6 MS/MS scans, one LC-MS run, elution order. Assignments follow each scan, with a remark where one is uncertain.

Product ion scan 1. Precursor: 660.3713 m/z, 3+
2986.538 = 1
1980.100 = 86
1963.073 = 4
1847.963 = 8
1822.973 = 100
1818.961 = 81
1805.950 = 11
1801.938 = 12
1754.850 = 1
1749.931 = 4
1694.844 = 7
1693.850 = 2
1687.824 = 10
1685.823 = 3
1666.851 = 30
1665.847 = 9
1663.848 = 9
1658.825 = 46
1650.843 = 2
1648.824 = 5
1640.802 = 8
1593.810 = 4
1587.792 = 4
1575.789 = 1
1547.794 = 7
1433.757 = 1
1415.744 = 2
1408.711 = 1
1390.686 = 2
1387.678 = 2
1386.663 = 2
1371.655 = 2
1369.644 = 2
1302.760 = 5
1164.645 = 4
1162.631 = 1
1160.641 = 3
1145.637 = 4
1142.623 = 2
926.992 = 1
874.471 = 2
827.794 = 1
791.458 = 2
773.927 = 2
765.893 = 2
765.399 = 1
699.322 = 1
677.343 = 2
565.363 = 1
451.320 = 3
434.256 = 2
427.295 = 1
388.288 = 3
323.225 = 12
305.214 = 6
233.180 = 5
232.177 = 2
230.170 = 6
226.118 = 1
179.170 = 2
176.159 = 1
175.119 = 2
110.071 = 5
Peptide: (+304.21)-ENEGK(+304.21)PENK(+304.21), carrying a sodium ion in place of a proton (+21.982 Da) at an undetermined site
Certainty: very low
Peak annotations:
2986.538 = 1 = ?
1980.100 = 86 = ?
1963.073 = 4 = ?
1847.963 = 8 = ?
1822.973 = 100 = ?
1818.961 = 81 = ?
1805.950 = 11 = ?
1801.938 = 12 = ?
1754.850 = 1 = ?
1749.931 = 4 = ?
1694.844 = 7 = ?
1693.850 = 2 = ?
1687.824 = 10 = ?
1685.823 = 3 = ?
1666.851 = 30 = ?
1665.847 = 9 = ?
1663.848 = 9 = ?
1658.825 = 46 = ?
1650.843 = 2 = ?
1648.824 = 5 = ?
1640.802 = 8 = ?
1593.810 = 4 = ?
1587.792 = 4 = ?
1575.789 = 1 = ?
1547.794 = 7 = ?
1433.757 = 1 = ?
1415.744 = 2 = ?
1408.711 = 1 = ?
1390.686 = 2 = ?
1387.678 = 2 = ?
1386.663 = 2 = ?
1371.655 = 2 = ?
1369.644 = 2 = ?
1302.760 = 5 = y6
1164.645 = 4 = ?
1162.631 = 1 = ?
1160.641 = 3 = ?
1145.637 = 4 = ?
1142.623 = 2 = ?
926.992 = 1 = ?
874.471 = 2 = ?
827.794 = 1 = ?
791.458 = 2 = ?
773.927 = 2 = ?
765.893 = 2 = ?
765.399 = 1 = ?
699.322 = 1 = ?
677.343 = 2 = b3
565.363 = 1 = y2
451.320 = 3 = y1
434.256 = 2 = b1
427.295 = 1 = ?
388.288 = 3 = ?
323.225 = 12 = ?
305.214 = 6 = whole tag
233.180 = 5 = ?
232.177 = 2 = ?
230.170 = 6 = ?
226.118 = 1 = ?
179.170 = 2 = ?
176.159 = 1 = ?
175.119 = 2 = ?
110.071 = 5 = ?

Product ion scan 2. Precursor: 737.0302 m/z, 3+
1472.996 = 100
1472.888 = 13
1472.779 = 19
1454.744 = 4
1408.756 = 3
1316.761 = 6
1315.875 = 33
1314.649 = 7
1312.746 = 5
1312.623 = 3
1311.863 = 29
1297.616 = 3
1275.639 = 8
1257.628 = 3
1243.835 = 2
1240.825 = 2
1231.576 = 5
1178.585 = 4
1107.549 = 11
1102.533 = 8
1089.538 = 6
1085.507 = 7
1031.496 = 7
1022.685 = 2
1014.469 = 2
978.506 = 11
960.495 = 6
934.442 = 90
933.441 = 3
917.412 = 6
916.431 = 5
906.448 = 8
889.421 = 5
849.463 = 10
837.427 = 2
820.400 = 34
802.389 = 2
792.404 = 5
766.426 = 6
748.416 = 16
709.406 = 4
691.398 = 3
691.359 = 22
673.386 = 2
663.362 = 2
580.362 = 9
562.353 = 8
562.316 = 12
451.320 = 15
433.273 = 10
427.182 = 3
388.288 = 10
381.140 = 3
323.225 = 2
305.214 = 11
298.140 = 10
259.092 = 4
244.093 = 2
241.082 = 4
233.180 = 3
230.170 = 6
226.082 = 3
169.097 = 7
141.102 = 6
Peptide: not identified

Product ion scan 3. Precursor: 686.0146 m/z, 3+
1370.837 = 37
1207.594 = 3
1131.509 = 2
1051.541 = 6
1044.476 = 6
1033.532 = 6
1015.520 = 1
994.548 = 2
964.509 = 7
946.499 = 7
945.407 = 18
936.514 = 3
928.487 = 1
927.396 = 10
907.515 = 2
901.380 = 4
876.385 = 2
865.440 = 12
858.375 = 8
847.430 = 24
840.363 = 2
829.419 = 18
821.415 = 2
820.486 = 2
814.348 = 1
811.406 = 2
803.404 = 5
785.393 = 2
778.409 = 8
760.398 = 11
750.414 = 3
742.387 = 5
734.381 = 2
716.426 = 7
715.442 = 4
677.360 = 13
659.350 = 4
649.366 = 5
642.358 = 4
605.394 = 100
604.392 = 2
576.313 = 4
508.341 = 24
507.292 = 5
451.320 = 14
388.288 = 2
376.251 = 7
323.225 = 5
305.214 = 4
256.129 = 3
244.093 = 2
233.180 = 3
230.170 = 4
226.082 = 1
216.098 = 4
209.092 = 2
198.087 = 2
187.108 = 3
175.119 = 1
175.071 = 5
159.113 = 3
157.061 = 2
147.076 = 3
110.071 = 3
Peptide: (+304.21)-AMS(+79.97)TTSVSSSQPGK(+304.21)
Certainty: high
Peak annotations:
1370.837 = 37 = ?
1207.594 = 3 = ?
1131.509 = 2 = b8-18
1051.541 = 6 = b8-98
1044.476 = 6 = b7-18
1033.532 = 6 = ?
1015.520 = 1 = ?
994.548 = 2 = y7
964.509 = 7 = b7-98
946.499 = 7 = ?
945.407 = 18 = b6-18
936.514 = 3 = ?
928.487 = 1 = ?
927.396 = 10 = ?
907.515 = 2 = y6
901.380 = 4 = ?
876.385 = 2 = b5
865.440 = 12 = b6-98
858.375 = 8 = b5-18
847.430 = 24 = ?
840.363 = 2 = ?
829.419 = 18 = ?
821.415 = 2 = ?
820.486 = 2 = y5
814.348 = 1 = ?
811.406 = 2 = ?
803.404 = 5 = ?
785.393 = 2 = ?
778.409 = 8 = b5-98
760.398 = 11 = ?
750.414 = 3 = ?
742.387 = 5 = ?
734.381 = 2 = ?
716.426 = 7 = y4-17
715.442 = 4 = y4-18
677.360 = 13 = b4-98
659.350 = 4 = ?
649.366 = 5 = ?
642.358 = 4 = ?
605.394 = 100 = y3
604.392 = 2 = ?
576.313 = 4 = b3-98
508.341 = 24 = y2
507.292 = 5 = b2
451.320 = 14 = y1
388.288 = 2 = ?
376.251 = 7 = b1
323.225 = 5 = ?
305.214 = 4 = whole tag
256.129 = 3 = ?
244.093 = 2 = ?
233.180 = 3 = ?
230.170 = 4 = ?
226.082 = 1 = ?
216.098 = 4 = internal SQ
209.092 = 2 = ?
198.087 = 2 = internal SQ-18
187.108 = 3 = internal SV
175.119 = 1 = ?
175.071 = 5 = internal SS
159.113 = 3 = internal SV-28
157.061 = 2 = internal SS-18
147.076 = 3 = internal SS-28
110.071 = 3 = ?

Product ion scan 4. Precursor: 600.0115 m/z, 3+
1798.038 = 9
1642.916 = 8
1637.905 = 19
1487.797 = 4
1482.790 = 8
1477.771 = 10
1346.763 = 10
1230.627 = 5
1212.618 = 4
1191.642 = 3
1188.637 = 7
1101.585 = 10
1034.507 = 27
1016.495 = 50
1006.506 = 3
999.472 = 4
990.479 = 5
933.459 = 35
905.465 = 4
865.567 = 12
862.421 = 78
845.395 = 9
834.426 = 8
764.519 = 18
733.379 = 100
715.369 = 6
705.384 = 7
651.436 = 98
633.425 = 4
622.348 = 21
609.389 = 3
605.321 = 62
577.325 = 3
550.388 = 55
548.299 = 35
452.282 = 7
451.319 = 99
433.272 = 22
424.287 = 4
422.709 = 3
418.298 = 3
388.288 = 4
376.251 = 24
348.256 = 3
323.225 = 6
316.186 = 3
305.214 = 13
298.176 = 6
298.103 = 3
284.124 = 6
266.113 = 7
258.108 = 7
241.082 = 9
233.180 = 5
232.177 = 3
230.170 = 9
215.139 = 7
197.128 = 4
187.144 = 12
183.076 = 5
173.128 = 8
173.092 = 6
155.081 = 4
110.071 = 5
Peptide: (+304.21)-AGN(+0.98)GQEATITVK(+304.21)
Certainty: very high
Peak annotations:
1798.038 = 9 = ?
1642.916 = 8 = ?
1637.905 = 19 = ?
1487.797 = 4 = ?
1482.790 = 8 = ?
1477.771 = 10 = ?
1346.763 = 10 = ?
1230.627 = 5 = b10-18
1212.618 = 4 = ?
1191.642 = 3 = ?
1188.637 = 7 = ?
1101.585 = 10 = ?
1034.507 = 27 = b8
1016.495 = 50 = b8-18
1006.506 = 3 = a8
999.472 = 4 = ?
990.479 = 5 = ?
933.459 = 35 = b7
905.465 = 4 = a7
865.567 = 12 = y5
862.421 = 78 = b6
845.395 = 9 = b6-17
834.426 = 8 = a6
764.519 = 18 = y4
733.379 = 100 = b5
715.369 = 6 = b5-18
705.384 = 7 = a5
651.436 = 98 = y3
633.425 = 4 = y3-18
622.348 = 21 = ?
609.389 = 3 = ?
605.321 = 62 = b4
577.325 = 3 = a4
550.388 = 55 = y2
548.299 = 35 = b3
452.282 = 7 = ?
451.319 = 99 = y1
433.272 = 22 = b2
424.287 = 4 = ?
422.709 = 3 = ?
418.298 = 3 = ?
388.288 = 4 = ?
376.251 = 24 = b1
348.256 = 3 = a1
323.225 = 6 = ?
316.186 = 3 = internal TIT
305.214 = 13 = whole tag
298.176 = 6 = internal TIT-18
298.103 = 3 = ?
284.124 = 6 = ?
266.113 = 7 = ?
258.108 = 7 = internal QE
241.082 = 9 = ?
233.180 = 5 = ?
232.177 = 3 = ?
230.170 = 9 = ?
215.139 = 7 = internal TI
197.128 = 4 = internal TI-18
187.144 = 12 = internal TI-28
183.076 = 5 = ?
173.128 = 8 = ?
173.092 = 6 = internal AT
155.081 = 4 = internal AT-18
110.071 = 5 = ?

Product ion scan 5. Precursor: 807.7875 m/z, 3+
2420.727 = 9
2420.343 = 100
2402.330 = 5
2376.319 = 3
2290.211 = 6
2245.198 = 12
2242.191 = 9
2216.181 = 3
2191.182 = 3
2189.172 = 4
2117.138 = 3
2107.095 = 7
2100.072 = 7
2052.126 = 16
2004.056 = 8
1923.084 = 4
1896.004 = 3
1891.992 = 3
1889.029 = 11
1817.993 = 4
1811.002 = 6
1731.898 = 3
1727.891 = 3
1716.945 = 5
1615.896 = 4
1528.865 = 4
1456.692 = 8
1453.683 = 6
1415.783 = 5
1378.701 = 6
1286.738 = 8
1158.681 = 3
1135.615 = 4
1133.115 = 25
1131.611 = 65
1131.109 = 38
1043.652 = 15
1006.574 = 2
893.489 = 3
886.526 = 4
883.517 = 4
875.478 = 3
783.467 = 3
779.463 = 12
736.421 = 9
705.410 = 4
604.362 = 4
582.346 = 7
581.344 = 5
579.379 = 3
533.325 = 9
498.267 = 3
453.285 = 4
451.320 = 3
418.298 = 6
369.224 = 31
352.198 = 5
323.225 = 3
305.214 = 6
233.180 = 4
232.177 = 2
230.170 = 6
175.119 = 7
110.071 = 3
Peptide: (+304.21)-LN(+0.98)ATTSLEQDK(+304.21)IEPPR
Certainty: very high
Peak annotations:
2420.727 = 9 = ?
2420.343 = 100 = ?
2402.330 = 5 = ?
2376.319 = 3 = ?
2290.211 = 6 = ?
2245.198 = 12 = ?
2242.191 = 9 = ?
2216.181 = 3 = ?
2191.182 = 3 = ?
2189.172 = 4 = ?
2117.138 = 3 = ?
2107.095 = 7 = ?
2100.072 = 7 = ?
2052.126 = 16 = ?
2004.056 = 8 = y15
1923.084 = 4 = ?
1896.004 = 3 = ?
1891.992 = 3 = ?
1889.029 = 11 = y14
1817.993 = 4 = y13
1811.002 = 6 = b11
1731.898 = 3 = ?
1727.891 = 3 = ?
1716.945 = 5 = y12
1615.896 = 4 = y11
1528.865 = 4 = y10
1456.692 = 8 = ?
1453.683 = 6 = ?
1415.783 = 5 = y9
1378.701 = 6 = b10
1286.738 = 8 = y8
1158.681 = 3 = y7
1135.615 = 4 = b8
1133.115 = 25 = ?
1131.611 = 65 = ?
1131.109 = 38 = ?
1043.652 = 15 = y6
1006.574 = 2 = b7
893.489 = 3 = b6
886.526 = 4 = ?
883.517 = 4 = ?
875.478 = 3 = b6-18
783.467 = 3 = ?
779.463 = 12 = ?
736.421 = 9 = ?
705.410 = 4 = b4
604.362 = 4 = b3
582.346 = 7 = ?
581.344 = 5 = ?
579.379 = 3 = ?
533.325 = 9 = b2
498.267 = 3 = y4
453.285 = 4 = ?
451.320 = 3 = ?
418.298 = 6 = b1
369.224 = 31 = y3
352.198 = 5 = y3-17
323.225 = 3 = ?
305.214 = 6 = whole tag
233.180 = 4 = ?
232.177 = 2 = ?
230.170 = 6 = ?
175.119 = 7 = y1
110.071 = 3 = ?

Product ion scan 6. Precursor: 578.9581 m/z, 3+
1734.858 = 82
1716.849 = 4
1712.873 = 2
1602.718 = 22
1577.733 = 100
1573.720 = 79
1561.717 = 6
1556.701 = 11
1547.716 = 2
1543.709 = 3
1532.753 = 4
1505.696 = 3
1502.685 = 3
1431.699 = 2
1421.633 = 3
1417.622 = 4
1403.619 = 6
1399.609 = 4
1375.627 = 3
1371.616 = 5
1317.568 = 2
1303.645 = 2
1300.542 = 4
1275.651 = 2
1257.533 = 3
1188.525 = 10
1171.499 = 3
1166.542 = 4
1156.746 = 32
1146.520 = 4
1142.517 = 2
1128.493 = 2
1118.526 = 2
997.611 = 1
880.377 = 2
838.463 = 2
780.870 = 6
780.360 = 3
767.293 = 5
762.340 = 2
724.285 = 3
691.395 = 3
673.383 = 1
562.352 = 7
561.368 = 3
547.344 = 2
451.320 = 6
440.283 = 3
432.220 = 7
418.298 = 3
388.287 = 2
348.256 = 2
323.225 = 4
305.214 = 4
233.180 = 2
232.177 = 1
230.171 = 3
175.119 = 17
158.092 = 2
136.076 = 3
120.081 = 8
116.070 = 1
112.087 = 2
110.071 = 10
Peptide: unidentified

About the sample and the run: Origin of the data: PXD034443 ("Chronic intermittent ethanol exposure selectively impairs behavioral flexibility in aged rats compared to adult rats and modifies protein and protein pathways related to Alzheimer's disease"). Derived from Rattus norvegicus. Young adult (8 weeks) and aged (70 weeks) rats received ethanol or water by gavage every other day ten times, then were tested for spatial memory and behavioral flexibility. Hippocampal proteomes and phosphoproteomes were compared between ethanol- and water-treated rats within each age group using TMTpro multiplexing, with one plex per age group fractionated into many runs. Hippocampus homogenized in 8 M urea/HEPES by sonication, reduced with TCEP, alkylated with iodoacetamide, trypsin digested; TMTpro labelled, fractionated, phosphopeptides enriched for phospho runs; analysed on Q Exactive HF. Enzyme: trypsin. Instrument | Q Exactive HF.